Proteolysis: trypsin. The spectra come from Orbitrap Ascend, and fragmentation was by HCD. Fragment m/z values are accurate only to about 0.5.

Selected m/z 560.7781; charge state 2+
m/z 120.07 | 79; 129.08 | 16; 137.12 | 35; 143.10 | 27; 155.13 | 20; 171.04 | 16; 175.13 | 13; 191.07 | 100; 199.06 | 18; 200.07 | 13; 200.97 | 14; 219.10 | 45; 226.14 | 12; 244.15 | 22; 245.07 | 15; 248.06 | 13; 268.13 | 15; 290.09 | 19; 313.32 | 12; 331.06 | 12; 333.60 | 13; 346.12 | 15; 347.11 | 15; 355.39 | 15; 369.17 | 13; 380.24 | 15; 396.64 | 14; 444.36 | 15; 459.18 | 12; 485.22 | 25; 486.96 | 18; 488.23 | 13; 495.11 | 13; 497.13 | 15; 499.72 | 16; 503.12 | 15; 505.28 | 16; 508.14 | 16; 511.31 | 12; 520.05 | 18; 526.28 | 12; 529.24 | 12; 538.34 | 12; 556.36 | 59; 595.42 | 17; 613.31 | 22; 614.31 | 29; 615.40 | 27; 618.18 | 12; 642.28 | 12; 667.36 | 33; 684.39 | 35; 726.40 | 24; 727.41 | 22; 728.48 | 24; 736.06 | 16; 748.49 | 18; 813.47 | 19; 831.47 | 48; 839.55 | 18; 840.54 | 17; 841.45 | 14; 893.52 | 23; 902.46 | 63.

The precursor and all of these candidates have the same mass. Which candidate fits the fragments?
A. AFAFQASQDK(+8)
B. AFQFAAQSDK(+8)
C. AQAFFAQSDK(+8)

A

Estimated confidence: confident
Fragment assignments:
immonium F	120.07
y1-H2O	137.12
y1	155.13
a2	191.07
b2	219.10
b3	290.09
y3-H2O	380.24
y4	485.22
y5	556.36
y6-NH3	667.36
y6	684.39
y7	831.47
y8	902.46